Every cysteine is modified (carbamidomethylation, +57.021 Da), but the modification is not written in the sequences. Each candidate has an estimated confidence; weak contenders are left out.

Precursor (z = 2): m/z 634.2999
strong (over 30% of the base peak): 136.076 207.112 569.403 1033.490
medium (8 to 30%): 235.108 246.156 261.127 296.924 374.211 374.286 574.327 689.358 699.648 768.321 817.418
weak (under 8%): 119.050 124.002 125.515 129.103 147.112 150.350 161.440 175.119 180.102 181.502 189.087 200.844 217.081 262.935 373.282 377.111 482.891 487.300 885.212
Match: YASEQDSLQAR (confidence 0.99)
Elemental formula: C52H82N16O21 | Error: +0.9 ppm | Bonds covered: 8 of 10 | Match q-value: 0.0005 | Organism: Synechococcus elongatus
Fragment matches: imm(Y) 136.076, y1 175.119, internal SE-CO 189.087, a2 207.112, internal SE 217.081, b2 235.108, y2 246.156, y3 374.211, y4 487.300, y5 574.327, y6 689.358, y7 817.418, y9 1033.490

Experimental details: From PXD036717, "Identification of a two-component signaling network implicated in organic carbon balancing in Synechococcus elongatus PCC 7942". The sample was prepared from Synechococcus elongatus PCC 7942 = FACHB-805. Proteolytic enzyme: trypsin. Source instrument: Q Exactive. Fragment peaks have been charge-reduced to 1+ wherever their charge could be determined.